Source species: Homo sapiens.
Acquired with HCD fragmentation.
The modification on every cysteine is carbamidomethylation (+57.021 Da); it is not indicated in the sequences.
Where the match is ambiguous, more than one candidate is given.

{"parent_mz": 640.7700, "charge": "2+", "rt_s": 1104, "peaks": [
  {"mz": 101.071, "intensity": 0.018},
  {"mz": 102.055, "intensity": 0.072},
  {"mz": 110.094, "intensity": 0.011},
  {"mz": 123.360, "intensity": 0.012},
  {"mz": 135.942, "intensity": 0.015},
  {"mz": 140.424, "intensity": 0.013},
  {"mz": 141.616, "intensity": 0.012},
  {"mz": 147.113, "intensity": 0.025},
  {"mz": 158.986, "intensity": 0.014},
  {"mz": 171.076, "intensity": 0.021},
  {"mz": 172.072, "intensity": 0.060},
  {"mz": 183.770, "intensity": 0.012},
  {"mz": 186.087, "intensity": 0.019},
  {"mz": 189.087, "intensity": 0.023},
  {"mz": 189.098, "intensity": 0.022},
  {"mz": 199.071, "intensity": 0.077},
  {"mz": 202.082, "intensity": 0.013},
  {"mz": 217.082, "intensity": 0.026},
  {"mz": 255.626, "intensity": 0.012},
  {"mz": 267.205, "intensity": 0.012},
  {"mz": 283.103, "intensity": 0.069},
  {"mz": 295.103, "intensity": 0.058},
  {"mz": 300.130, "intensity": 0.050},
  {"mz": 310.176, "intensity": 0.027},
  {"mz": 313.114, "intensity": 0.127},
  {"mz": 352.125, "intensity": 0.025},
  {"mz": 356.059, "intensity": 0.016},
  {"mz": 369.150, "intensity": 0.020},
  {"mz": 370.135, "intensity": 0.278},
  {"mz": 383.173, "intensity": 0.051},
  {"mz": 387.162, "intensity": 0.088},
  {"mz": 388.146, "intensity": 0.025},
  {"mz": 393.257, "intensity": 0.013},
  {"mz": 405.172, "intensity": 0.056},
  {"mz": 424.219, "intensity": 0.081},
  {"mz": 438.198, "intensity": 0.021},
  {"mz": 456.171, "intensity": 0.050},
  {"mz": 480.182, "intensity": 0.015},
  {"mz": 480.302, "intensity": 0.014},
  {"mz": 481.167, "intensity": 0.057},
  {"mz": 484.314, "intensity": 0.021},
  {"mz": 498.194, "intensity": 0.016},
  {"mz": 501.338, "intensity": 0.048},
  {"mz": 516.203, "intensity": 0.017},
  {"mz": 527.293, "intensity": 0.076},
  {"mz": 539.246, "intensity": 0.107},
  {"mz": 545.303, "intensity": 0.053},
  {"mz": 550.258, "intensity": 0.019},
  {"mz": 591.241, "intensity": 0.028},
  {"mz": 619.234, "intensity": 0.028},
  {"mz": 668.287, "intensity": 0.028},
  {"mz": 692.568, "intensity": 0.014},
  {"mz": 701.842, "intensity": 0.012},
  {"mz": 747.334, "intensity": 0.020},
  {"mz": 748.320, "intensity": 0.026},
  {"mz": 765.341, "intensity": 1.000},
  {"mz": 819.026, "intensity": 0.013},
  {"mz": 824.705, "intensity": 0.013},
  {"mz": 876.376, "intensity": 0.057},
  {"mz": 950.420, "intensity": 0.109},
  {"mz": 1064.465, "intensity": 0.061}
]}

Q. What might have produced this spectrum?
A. ESNGQPEN[Deamidated]NYK
Probability correct: 98%

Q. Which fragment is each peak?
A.
  765.341 y_6
  370.135 b_4-H2O
  313.114 b_3-H2O
  950.420 y_8
  539.246 y_4
  387.162 SNGQ internal
  424.219 y_3
  199.071 b_2-H2O
  102.055 a_1
  1064.465 y_9
  172.072 NG internal
  876.376 y_7-NH3
  383.173 y_6++
  300.130 NGQ internal
  456.171 PEN[Deamidated]N internal
  668.287 y_5
  619.234 PEN[Deamidated]NY internal
  310.176 y_2
  217.082 b_2
  748.320 y_6-NH3
  388.146 b_4
  147.113 y_1
  189.087 a_2
  438.198 y_7-H2O++
  747.334 y_6-H2O
  186.087 GQ internal
  101.071 imm(Q)
  516.203 b_5
  498.194 b_5-H2O
  202.082 SN internal

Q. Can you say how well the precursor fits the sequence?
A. The error is -4.9 ppm relative to the theoretical m/z of 640.7731.

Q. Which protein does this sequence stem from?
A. Immunoglobulin gamma-1 heavy chain (P0DOX5), residues 384 to 394 (other genes whose proteins hold it: 3).